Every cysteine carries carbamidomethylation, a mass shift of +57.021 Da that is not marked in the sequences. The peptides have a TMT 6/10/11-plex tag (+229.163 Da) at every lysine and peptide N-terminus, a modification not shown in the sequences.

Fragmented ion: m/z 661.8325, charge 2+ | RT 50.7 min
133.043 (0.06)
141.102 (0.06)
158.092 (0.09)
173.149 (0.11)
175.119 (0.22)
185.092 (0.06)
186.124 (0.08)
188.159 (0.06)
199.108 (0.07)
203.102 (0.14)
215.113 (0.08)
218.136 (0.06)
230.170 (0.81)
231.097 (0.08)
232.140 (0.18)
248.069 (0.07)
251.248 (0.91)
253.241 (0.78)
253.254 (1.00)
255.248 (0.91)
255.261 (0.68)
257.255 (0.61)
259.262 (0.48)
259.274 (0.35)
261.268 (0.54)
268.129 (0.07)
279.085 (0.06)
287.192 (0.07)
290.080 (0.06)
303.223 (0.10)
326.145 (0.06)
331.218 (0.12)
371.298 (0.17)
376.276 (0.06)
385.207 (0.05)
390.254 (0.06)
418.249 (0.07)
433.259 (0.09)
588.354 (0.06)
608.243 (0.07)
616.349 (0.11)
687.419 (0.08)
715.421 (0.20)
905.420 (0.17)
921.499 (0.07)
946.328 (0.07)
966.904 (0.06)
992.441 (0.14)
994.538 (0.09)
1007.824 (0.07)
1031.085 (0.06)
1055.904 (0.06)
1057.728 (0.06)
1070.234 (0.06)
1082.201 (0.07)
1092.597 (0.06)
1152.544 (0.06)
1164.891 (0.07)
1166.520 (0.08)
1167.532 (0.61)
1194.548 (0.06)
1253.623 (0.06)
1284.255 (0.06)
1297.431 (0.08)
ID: TSPTVSCEGR, probable, 90%
Monoisotopic mass: 1321.6499 Da | Precursor mass error: +0.4 ppm | Backbone bonds with an ion: 6 of 9 | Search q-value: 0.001 | Source protein: Tripartite motif-containing protein 2/3 (MGAL_10B011758, A0A8B6E6E7) | Order taken from the database: P3-T4, S6-E8
Peaks accounted for:
175.12	y1 +R
232.14	y2 +G
608.24	y5 +SCE
905.42	y8 +PTV
992.44	y9 +S
331.22	b1 +T
418.25	b2 +S
616.35	b4 +PT
715.42	b5 +V
158.09	y1-NH3
215.11	y2-NH3
303.22	a1
390.25	a2
588.35	a4
687.42	a5
133.04	C(cam) immonium
230.17	intact tag

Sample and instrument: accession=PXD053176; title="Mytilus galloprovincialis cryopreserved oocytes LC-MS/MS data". The sample under study is from Mytilus galloprovincialis. Conditions of this sample: material: oocytes; multiplexed conditions: seawater control, DMSO 1.5 M, ethylene glycol 1.5 M, each cryoprotectant with flash freezing or monitored slow freezing; fraction: 2. enzyme=trypsin. Instrument | LTQ Orbitrap Elite.